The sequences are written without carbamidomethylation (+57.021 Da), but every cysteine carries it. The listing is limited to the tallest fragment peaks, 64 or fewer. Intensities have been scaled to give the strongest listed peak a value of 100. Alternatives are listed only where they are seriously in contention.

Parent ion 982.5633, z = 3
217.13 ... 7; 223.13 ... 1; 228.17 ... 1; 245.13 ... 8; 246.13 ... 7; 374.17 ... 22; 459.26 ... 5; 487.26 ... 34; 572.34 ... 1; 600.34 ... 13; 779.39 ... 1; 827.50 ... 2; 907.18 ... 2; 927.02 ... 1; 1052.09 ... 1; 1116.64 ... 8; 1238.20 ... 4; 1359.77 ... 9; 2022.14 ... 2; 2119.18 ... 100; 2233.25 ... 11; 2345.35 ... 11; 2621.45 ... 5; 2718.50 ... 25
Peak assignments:
| m/z | ion |
|---|---|
| 2119.18 | y21 |
| 487.26 | int PFEI |
| 2718.50 | y26 |
| 374.17 | int PFE |
| 600.34 | int PFEII |
| 2345.35 | y23 |
| 1359.77 | y26^2+ |
| 1116.64 | y22^2+ |
| 245.13 | int PF |
| 217.13 | int PF-CO |
| 2621.45 | y25 |
| 827.50 | b7 |
| 2022.14 | y20 |
| 228.17 | b2 |
Interpretation: KVPFEIIPGITSAIAGPAYAGIPLTHRR
Chance of being right: 0.60
Observed mass: 2944.668 Da

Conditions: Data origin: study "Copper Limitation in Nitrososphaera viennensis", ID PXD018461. The analysed material came from Nitrososphaera viennensis EN76. Experimental condition: strain: EN76; material: cells; treatment: copper limitation (TETA chelator); time: 13 days; extract: TRIzol protein extract. The enzyme used for digestion was trypsin. The mass spectrometer was Q Exactive Plus. These are deconvoluted peaks, so an ion of higher charge, the precursor included, can appear at its 1+ m/z.